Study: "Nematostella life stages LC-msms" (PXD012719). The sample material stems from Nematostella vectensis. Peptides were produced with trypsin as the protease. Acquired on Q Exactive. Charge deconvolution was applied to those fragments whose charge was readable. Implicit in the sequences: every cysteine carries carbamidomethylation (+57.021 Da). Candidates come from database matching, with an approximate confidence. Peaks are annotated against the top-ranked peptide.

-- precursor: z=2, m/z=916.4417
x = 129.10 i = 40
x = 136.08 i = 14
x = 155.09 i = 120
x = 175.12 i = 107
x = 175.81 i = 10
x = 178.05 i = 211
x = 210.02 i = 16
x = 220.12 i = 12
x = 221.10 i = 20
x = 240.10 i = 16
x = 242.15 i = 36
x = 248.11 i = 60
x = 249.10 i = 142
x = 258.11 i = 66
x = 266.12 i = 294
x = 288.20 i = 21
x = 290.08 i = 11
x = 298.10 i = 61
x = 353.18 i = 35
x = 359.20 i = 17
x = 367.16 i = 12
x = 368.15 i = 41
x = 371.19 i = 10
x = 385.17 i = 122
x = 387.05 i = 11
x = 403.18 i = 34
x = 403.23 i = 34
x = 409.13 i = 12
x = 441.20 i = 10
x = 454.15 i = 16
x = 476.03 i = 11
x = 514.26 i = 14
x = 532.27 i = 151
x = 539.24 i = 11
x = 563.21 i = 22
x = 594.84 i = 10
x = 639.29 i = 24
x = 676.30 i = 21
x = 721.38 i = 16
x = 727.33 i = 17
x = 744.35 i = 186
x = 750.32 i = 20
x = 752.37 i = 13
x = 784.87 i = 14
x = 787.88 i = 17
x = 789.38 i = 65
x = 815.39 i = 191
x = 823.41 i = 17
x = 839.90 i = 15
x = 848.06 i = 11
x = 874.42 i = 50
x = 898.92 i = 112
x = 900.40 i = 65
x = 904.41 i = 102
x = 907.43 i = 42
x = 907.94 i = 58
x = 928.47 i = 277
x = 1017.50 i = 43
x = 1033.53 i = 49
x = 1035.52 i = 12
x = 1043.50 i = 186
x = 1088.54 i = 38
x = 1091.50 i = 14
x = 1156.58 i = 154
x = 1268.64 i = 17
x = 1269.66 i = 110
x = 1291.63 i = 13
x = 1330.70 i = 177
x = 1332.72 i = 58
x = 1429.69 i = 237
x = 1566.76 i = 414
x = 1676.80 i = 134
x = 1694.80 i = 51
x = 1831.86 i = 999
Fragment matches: 175.12 y1, 248.11 b2-H2O, 249.10 b2-NH3, 266.12 b2, 298.10 int(HC), 385.17 b3-H2O, 403.18 b3, 403.23 y3, 514.26 y4-H2O, 532.27 y4, 539.24 int(QHCL), 563.21 b4, 676.30 b5, 744.35 y6, 789.38 b6, 815.39 y7, 904.41 b7, 907.43 p-H2O++, 907.94 p-H2O++ isotope, 928.47 y8, 1017.50 b8, 1043.50 y9, 1088.54 b9, 1156.58 y10, 1269.66 y11, 1429.69 y12, 1566.76 y13, 1676.80 y14-H2O, 1831.86 p
Candidate: HQHCLLDIAPDEVER [99%]
Calculated monoisotopic mass: 1830.8683 Da
Mass error: +0.3 ppm
Intensity explained: 73%
Backbone bonds with an ion: 11 of 14
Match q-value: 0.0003
Source protein: Tight junction protein ZO-1 (NEMVEDRAFT_v1g242549, A7S398)
Species: Nematostella vectensis